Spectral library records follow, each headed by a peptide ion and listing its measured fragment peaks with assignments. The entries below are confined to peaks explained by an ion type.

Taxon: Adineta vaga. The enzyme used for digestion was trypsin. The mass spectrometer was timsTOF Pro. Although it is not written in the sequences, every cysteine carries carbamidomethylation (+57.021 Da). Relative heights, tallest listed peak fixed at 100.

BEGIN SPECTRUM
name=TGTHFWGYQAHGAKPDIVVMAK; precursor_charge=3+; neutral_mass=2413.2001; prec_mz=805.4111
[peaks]
397.184	2.1 <b4>
516.258	1.6 <a5>
544.253	3.0 <b5>
730.332	2.3 <b6>
872.489	3.0 <y8>
1078.476	1.1 <b9>
1265.710	2.1 <y12>
1286.568	1.1 <b11>
1336.737	1.5 <y13>
1343.596	2.3 <b12>
1414.631	1.2 <b13>
1542.730	3.6 <b14>
1684.891	2.9 <y16>
1754.807	1.0 <b16>
1867.898	1.0 <b17>
1870.969	6.3 <y17>
1966.954	3.7 <b18>
2018.030	5.6 <y18>
2038.041	1.5 <a19>
2066.020	2.3 <b19>
2155.094	7.4 <y19>
2197.071	3.6 <b20>
2268.102	2.3 <b21>
2414.211	100.0 <p>
END SPECTRUM
Estimated confidence: near certain, 99%

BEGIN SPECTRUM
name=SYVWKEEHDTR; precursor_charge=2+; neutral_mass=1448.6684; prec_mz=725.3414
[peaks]
223.109	1.6 <a2>
251.102	1.6 <b2>
276.168	5.3 <y2>
350.171	2.5 <b3>
528.253	3.7 <y4>
536.251	3.0 <b4>
542.245	1.8 <y8-NH3(2+)>
600.292	6.9 <y9(2+)>
657.300	5.9 <y5>
786.337	13.8 <y6>
793.390	2.2 <b6>
914.435	9.9 <y7>
922.423	1.8 <b7>
1100.514	19.3 <y8>
1174.515	4.4 <b9>
1199.584	1.2 <y9>
1200.587	1.2 <y9 iso1>
1449.678	100.0 <p>
END SPECTRUM
Estimated confidence: near certain, 99%